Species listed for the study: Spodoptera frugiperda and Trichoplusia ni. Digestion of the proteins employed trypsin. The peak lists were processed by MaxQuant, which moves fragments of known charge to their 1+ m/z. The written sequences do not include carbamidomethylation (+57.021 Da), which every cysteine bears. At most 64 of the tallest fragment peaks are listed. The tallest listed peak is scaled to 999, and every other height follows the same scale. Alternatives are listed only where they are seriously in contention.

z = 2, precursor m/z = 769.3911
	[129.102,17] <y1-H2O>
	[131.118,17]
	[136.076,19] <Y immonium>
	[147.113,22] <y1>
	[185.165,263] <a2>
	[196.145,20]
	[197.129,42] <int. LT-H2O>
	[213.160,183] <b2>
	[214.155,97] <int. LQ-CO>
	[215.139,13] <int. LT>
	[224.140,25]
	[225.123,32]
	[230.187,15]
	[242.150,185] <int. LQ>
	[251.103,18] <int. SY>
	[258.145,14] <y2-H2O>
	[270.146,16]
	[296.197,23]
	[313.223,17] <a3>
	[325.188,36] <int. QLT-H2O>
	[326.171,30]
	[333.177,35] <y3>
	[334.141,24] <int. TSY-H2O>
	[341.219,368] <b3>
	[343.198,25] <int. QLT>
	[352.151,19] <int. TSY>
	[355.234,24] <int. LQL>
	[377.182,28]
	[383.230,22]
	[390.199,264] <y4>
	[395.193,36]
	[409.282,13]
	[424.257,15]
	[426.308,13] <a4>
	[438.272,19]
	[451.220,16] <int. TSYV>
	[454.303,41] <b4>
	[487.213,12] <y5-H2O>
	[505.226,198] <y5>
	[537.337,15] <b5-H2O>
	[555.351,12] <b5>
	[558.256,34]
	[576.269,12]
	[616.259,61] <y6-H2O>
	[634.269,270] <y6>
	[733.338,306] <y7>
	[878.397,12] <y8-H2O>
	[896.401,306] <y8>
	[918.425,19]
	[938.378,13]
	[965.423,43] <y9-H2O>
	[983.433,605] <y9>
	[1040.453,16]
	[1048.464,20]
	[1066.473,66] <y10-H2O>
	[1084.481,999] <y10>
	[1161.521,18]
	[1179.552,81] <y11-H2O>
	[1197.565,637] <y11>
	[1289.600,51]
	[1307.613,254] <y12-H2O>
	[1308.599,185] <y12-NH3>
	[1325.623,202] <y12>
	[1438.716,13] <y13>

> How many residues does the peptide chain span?
14 residues.

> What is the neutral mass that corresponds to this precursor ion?
Result 1536.768 Da; calc: (m/z − 1.00728) × 2.

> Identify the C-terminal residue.
Lysine (K).

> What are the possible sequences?
VLQLTSYVEDGGEK [high, 99%]

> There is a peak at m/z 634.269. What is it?
m/z 634.269 is due to y6, that is, the last 6 residues (EDGGEK), charge 1+.